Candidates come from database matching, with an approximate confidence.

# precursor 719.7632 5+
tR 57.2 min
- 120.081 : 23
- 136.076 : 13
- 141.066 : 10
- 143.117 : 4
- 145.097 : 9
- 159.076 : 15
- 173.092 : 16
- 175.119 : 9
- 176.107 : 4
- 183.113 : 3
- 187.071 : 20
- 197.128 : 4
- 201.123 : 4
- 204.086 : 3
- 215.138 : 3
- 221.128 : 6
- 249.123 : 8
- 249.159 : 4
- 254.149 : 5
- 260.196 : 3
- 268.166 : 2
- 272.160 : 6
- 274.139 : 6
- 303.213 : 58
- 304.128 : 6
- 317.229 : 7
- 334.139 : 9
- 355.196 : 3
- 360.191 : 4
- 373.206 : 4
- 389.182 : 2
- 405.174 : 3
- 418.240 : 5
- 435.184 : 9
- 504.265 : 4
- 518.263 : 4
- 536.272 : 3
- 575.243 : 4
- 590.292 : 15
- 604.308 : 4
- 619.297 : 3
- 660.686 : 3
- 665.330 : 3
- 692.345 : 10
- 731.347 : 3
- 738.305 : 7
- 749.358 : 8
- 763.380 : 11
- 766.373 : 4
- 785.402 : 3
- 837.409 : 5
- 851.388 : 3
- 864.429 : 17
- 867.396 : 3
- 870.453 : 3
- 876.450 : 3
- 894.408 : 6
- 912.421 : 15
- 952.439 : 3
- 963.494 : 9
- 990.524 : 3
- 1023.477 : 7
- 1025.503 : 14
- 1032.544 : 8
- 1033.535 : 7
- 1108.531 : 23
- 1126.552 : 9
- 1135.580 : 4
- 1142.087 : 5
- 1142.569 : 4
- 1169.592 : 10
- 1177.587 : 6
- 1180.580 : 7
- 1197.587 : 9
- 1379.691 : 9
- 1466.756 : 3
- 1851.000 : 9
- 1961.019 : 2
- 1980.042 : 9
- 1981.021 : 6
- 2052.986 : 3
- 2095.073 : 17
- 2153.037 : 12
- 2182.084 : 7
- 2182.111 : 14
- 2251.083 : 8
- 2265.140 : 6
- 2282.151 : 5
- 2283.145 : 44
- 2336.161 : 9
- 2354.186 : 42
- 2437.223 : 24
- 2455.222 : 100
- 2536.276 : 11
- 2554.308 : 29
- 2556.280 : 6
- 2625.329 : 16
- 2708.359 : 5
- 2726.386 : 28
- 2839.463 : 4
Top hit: no confident match
Neutral mass: 3593.780 Da

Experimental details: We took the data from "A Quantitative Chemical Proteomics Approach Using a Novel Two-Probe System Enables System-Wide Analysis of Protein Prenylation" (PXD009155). The study's record names Homo sapiens and Mus musculus. The study develops two clickable isoprenoid analogues (YnF and YnGG) to enrich and quantify prenylated proteins in living cells by chemical proteomics. Designs include probe labelling with click chemistry and pull-down, inhibitor treatments such as the farnesyl transferase inhibitor Tipifarnib at several doses, and a Rep-1 knockout disease model for Choroideremia. Protease used: trypsin. Data were collected on Q Exactive.